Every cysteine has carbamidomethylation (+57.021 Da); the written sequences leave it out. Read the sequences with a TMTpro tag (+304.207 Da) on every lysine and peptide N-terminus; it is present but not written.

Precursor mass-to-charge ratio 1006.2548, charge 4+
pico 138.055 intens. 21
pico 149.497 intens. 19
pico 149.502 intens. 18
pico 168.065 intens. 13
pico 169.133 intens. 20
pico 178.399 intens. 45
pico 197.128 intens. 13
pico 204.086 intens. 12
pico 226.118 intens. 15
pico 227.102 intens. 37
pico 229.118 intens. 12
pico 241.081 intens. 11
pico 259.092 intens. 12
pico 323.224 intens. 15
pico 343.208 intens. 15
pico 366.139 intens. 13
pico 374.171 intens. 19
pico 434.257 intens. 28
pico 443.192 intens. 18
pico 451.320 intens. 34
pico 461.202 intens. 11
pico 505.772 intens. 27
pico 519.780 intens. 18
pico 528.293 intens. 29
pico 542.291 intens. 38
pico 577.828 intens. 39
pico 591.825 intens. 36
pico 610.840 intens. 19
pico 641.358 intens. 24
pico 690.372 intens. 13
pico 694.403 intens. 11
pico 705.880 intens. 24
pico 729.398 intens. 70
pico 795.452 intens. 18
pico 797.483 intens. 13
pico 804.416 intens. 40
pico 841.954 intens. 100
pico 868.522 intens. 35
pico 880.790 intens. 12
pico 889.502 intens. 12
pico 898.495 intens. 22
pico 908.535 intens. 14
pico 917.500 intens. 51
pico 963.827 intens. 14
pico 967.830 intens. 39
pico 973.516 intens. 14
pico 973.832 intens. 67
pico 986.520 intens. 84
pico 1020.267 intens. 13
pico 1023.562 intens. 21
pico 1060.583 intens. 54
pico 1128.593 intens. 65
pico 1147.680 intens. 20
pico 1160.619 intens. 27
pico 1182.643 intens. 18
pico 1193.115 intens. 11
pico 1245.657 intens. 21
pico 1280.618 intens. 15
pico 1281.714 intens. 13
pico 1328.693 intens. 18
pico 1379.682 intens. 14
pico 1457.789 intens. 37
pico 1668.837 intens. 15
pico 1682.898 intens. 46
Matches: {"EQQNIS[Phospho]PVVEEEPEFSLPQPSLHDLTQDK": 0.99}
Modifications: phosphorylation on S6
Monoisotopic mass: 4020.9855 Da
Share of listed intensity explained: 55%
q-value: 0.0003
Protein: Zinc finger C3H1 domain-containing protein (ZFC3H1, O60293)
Protein's organism: Homo sapiens
Neutral mass: 4020.990 Da
Residues whose order the peaks leave open: S6-V8, P13-S16, P18-Q19, P20-L22, Q27-D28
Identified fragments: y1 at 451.32 | y3 at 694.40 | y4 at 795.45 | y5 at 908.54 | y6 at 1023.56 | y7 at 1160.62 | y10 at 1457.79 | y10++ at 729.40 | y12 at 1682.90 | y12++ at 841.95 | y13++ at 898.50 | y17++ at 1128.59 | y18++ at 1193.12 | b1 at 434.26 | b3 at 690.37 | b4 at 804.42 | b5 at 917.50 | b8 at 1280.62 | b9 at 1379.68 | b6-H3PO4 at 986.52 | b8-H3PO4 at 1182.64 | b9-H3PO4 at 1281.71 | b12-H3PO4 at 1668.84 | a5 at 889.50 | internal-PV-CO at 169.13 | internal-PV at 197.13 | internal-PQ at 226.12 | internal-EP at 227.10 | internal-VE at 229.12 | internal-EE-H2O at 241.08 | internal-EE at 259.09 | internal-PEF at 374.17 | internal-PEFS at 461.20

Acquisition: The sample material stems from Homo sapiens. Urea lysis, reduction/alkylation, LysC/trypsin digestion, TMTpro-18plex labelling, Fe-NTA phosphopeptide enrichment (mini-phos), StageTip desalting; nanoLC on Accucore C18 column, Orbitrap Fusion Lumos with FAIMSpro, high-resolution MS2. Proteolysis: trypsin. The fragmentation method was HCD, and the measurements were made on Orbitrap Fusion Lumos.